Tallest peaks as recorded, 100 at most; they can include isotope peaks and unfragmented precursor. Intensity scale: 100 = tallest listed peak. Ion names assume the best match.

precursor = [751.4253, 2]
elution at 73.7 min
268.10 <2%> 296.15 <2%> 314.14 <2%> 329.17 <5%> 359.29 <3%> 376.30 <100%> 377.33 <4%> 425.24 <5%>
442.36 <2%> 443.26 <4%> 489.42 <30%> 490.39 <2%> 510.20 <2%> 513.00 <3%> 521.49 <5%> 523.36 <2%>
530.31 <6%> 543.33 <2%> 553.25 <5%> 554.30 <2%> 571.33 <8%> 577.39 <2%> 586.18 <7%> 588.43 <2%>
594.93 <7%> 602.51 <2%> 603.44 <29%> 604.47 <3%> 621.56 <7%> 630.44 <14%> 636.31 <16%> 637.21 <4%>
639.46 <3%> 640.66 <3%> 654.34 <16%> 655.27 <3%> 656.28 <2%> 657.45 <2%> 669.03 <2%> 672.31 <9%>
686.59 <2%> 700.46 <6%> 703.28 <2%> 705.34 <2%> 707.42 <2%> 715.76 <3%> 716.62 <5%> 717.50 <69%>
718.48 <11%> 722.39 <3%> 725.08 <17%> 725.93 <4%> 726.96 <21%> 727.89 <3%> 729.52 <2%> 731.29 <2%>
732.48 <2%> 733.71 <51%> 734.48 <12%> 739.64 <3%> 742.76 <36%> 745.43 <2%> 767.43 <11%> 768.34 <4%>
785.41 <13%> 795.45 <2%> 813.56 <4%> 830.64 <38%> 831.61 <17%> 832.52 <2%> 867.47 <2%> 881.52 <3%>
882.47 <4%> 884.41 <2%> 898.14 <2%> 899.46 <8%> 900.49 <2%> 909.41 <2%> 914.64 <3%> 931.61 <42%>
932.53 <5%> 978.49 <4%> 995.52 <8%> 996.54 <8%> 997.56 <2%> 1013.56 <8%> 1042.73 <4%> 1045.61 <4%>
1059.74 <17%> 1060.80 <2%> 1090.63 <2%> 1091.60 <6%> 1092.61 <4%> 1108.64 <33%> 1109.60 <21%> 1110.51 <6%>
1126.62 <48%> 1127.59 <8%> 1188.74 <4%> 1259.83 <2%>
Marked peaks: y1 +K[+229.1629] (376.30) | y2 +I (489.42) | y3 +N (603.44) | y4 +N (717.50) | y5 +L (830.64) | y6 +T (931.61) | y7 +Q (1059.74) | y7^2 (530.31) | y8 +E (1188.74) | y9 +A (1259.83) | y9^2 (630.44) | b4 (443.26) | b5 +Q (571.33) | b6 +T (672.31) | b7 +L (785.41) | b8 +N (899.46) | b9 +N (1013.56) | b10 +I (1126.62) | y1-17 (359.29) | y4-17 (700.46) | y5-17 (813.56) | y6-17 (914.64) | y7-17 (1042.73) | b3-18 (296.15) | b4-18 (425.24) | b5-18 (553.25) | b6-18 (654.34) | b7-18 (767.43) | b8-18 (881.52) | b8-17 (882.47) | b9-18 (995.52) | b9-17 (996.54) | b10-18 (1108.64) | a5 (543.33) | p-18^2 (742.76) | y1 13C (377.33) | y2 13C (490.39) | y3 13C (604.47) | y4 13C (718.48) | y5 13C (831.61) | b8 13C (900.49) | y6 13C (932.53) | b9-17 13C (997.56) | y7 13C (1060.80) | b10 13C (1127.59)
Top candidate: ELAEQTLNNIK[+229.1629] (0.99)
Molecular formula: C62[13C]4H113N16[15N]O22; Share of listed intensity explained: 70%; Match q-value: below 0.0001; Protein's organism: Homo sapiens; Neutral mass: 1500.836 Da

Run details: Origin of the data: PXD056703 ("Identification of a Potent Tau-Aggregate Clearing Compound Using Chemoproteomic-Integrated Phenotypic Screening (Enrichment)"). This sample is of Homo sapiens origin. Sample details: strain: SH-SY5Y; material: cell lysate; extract: streptavidin enrichment of probe-labelled proteins. The digest was prepared with trypsin. Run on Orbitrap Fusion Lumos, fragmented with CID. Low-resolution MS/MS; allow 0.5 m/z on fragment masses.